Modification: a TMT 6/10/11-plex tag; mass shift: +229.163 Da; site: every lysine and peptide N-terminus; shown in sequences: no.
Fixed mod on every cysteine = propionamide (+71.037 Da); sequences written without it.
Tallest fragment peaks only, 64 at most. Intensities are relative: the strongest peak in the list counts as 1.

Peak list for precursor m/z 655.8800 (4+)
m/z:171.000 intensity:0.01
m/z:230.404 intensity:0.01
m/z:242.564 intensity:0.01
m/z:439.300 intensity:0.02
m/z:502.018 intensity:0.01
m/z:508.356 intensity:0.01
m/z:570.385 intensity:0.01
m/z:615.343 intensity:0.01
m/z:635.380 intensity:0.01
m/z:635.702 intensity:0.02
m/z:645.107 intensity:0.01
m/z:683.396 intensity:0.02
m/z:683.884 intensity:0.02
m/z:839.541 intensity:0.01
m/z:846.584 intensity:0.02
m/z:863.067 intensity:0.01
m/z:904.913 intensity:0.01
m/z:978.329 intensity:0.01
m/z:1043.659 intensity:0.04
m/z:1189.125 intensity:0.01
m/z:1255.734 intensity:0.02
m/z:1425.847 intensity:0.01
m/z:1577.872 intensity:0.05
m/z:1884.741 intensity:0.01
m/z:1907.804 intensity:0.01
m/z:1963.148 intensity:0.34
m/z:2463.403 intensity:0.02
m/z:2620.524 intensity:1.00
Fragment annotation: y4^2+ (439.30); y8^2+ (683.40); y10 (1577.87); b5 (1043.66); b7 (1255.73); precursor (2620.52)
Peptide matches:
#1 EKEVVPDFPEDKGSK (60%)
Neutral mass: 2619.491 Da

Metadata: Derived from Mus musculus. Sample conditions: material: brain myelin; mixed conditions: wild type and FA2H knockout at 6, 13 and 17 months. The proteins had been digested by trypsin. The measurements were made on LTQ Orbitrap Velos. Fragments with a clear isotope pattern were recalculated as singly charged ions.